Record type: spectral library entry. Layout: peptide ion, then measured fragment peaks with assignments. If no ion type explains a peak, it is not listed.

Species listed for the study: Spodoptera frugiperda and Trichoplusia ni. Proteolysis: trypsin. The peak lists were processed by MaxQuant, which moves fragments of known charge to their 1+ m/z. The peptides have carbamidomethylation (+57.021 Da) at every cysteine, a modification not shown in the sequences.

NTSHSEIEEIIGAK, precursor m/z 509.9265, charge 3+
peak 129.065 I=58 GA internal
peak 129.103 I=143 y1-H2O
peak 130.086 I=78 y1-NH3
peak 147.113 I=208 y1
peak 188.103 I=112 a2
peak 216.098 I=59 b2
peak 218.151 I=132 y2
peak 225.099 I=188 SH internal
peak 241.082 I=65 EE-H2O internal
peak 259.092 I=92 EE internal
peak 275.172 I=975 y3
peak 319.630 I=93 b6-H2O^2
peak 320.123 I=56 b6-NH3^2
peak 388.256 I=903 y4
peak 422.177 I=57 b4-H2O
peak 423.165 I=77 b4-NH3
peak 441.181 I=71 b8-NH3^2
peak 501.341 I=516 y5
peak 527.220 I=76 b5
peak 612.366 I=109 y6-H2O
peak 613.319 I=129 y11^2
peak 630.383 I=1000 y6
peak 638.254 I=240 b6-H2O
peak 639.240 I=255 b6-NH3
peak 656.263 I=544 b6
peak 656.840 I=175 y12^2
peak 741.420 I=309 y7-H2O
peak 751.333 I=72 b7-H2O
peak 752.325 I=134 b7-NH3
peak 759.427 I=906 y7
peak 769.347 I=270 b7
peak 872.505 I=181 y8
peak 898.394 I=132 b8
peak 1001.563 I=98 y9
peak 1010.409 I=146 b9-NH3
peak 1027.433 I=261 b9
peak 1088.579 I=340 y10
peak 1413.720 I=208 y13
Certainty: 0.99

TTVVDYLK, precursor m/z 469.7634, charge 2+
peak 129.102 I=121 y1-H2O
peak 130.086 I=469 y1-NH3
peak 136.076 I=113 Imm-Y
peak 147.113 I=208 y1
peak 171.149 I=35 VV-CO internal
peak 173.128 I=149 TV-CO internal
peak 175.108 I=499 a2
peak 183.112 I=16 TV-H2O internal
peak 185.092 I=257 b2-H2O
peak 199.143 I=24 VV internal
peak 201.123 I=84 TV internal
peak 203.103 I=319 b2
peak 242.184 I=21 y2-H2O
peak 260.197 I=182 y2
peak 279.097 I=64 DY internal
peak 284.164 I=109 b3-H2O
peak 314.173 I=173 VVD internal
peak 378.167 I=180 VDY internal
peak 392.180 I=26 DYL internal
peak 423.262 I=224 y3
peak 477.236 I=135 VVDY internal
peak 491.251 I=59 VDYL internal
peak 538.287 I=291 y4
peak 619.348 I=19 y5-H2O
peak 637.356 I=785 y5
peak 736.424 I=1000 y6
peak 837.471 I=210 y7
Certainty: 0.99

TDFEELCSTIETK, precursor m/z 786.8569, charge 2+
peak 120.081 I=1000 Imm-F
peak 129.102 I=149 y1-H2O
peak 147.114 I=277 y1
peak 217.082 I=807 b2
peak 248.162 I=240 y2
peak 377.202 I=232 y3
peak 406.162 I=307 FEE internal
peak 838.398 I=857 y7
peak 951.487 I=559 y8
peak 1080.531 I=722 y9
peak 1209.560 I=229 y10
Certainty: 0.99

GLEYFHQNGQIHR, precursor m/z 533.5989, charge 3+
peak 120.081 I=33 Imm-F
peak 136.076 I=89 Imm-Y
peak 143.118 I=956 a2
peak 171.113 I=285 b2
peak 175.121 I=128 y1
peak 265.120 I=146 EY-CO internal
peak 285.136 I=78 FH internal
peak 293.112 I=49 EY internal
peak 295.154 I=24 y2-NH3
peak 300.156 I=34 b3
peak 312.178 I=136 y2
peak 425.264 I=121 y3
peak 448.199 I=64 YFH internal
peak 486.745 I=56 y8-NH3^2
peak 610.342 I=152 y5
peak 724.382 I=372 y6
peak 835.418 I=123 y7-NH3
peak 852.444 I=545 y7
peak 989.504 I=743 y8
peak 1136.574 I=400 y9
peak 1282.611 I=138 y10-NH3
peak 1299.635 I=525 y10
peak 1410.667 I=781 y11-H2O
peak 1428.678 I=1000 y11
Certainty: 0.99

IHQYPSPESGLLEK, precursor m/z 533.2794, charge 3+
peak 129.103 I=41 y1-H2O
peak 130.086 I=19 y1-NH3
peak 136.076 I=34 Imm-Y
peak 147.113 I=44 y1
peak 157.097 I=24 PS-CO internal
peak 185.091 I=20 PS internal
peak 199.108 I=47 PE-CO internal
peak 227.103 I=72 PE internal
peak 243.134 I=16 LE internal
peak 251.150 I=180 b2
peak 258.145 I=98 y2-H2O
peak 264.135 I=17 QY-CO internal
peak 266.124 I=27 HQ internal
peak 276.154 I=62 y2
peak 292.129 I=24 QY internal
peak 314.134 I=22 SPE internal
peak 371.229 I=13 y3-H2O
peak 379.209 I=274 b3
peak 389.240 I=55 y3
peak 429.188 I=26 HQY internal
peak 484.241 I=39 PESGL internal
peak 502.327 I=22 y4
peak 514.277 I=46 a4
peak 542.273 I=582 b4
peak 559.344 I=82 y5
peak 597.325 I=31 PESGLL internal
peak 611.328 I=27 a5
peak 639.326 I=30 b5
peak 646.378 I=356 y6
peak 698.361 I=38 a6
peak 708.348 I=174 b6-H2O
peak 726.360 I=213 b6
peak 757.410 I=65 y7-H2O
peak 775.420 I=226 y7
peak 854.461 I=73 y8-H2O
peak 872.473 I=1000 y8
peak 959.502 I=56 y9
Certainty: 0.99